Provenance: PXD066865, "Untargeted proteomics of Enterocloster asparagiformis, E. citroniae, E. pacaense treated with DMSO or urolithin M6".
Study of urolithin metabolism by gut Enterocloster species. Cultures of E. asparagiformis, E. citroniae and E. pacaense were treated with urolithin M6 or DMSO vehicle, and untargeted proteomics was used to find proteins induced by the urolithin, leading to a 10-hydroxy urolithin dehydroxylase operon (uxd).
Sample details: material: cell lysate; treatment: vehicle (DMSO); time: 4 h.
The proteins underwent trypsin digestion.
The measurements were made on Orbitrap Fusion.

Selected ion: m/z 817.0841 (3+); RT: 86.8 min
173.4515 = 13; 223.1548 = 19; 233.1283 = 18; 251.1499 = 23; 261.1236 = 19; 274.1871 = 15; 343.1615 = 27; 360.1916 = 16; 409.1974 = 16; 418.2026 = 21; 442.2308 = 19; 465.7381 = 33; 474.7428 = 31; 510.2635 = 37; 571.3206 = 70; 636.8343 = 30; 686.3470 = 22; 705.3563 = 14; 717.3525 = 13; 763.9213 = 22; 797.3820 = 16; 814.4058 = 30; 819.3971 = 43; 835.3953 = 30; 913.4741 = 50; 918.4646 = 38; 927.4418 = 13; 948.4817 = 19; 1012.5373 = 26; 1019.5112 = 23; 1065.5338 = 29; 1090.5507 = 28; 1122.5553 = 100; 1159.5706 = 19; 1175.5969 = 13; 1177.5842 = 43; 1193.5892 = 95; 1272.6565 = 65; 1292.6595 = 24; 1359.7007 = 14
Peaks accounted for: 571.3206 y5; 686.3470 y6 +D; 814.4058 y7 +Q; 913.4741 y8 +V; 1012.5373 y9 +V; 1175.5969 y10 +Y; 1272.6565 y11 +P; 636.8343 y11^2+; 1359.7007 y12 +S; 251.1499 b2 +HI; 835.3953 b8; 418.2026 b8^2+; 948.4817 b9 +I; 474.7428 b9^2+; 1019.5112 b10 +A; 510.2635 b10^2+; 1090.5507 b11 +A; 1177.5842 b12 +S; 797.3820 y7-NH3; 409.1974 b8-H2O^2+; 465.7381 b9-H2O^2+; 1159.5706 b12-H2O; 223.1548 a2; 233.1283 internal PY-CO; 261.1236 internal PY; 343.1615 internal VQD; 360.1916 internal PYV; 442.2308 internal VVQD
Peptide: HIPGAEETIAASPYVVQDPQAQK [99%]
Modifications: none
Formula: C108H169N29O36
Precursor mass error: +0.8 ppm
Cleavages seen: 12 of 22
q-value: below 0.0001
Measured neutral mass: 2448.230 Da
Order taken from the database: H1-I2, P3-T8, P19-K23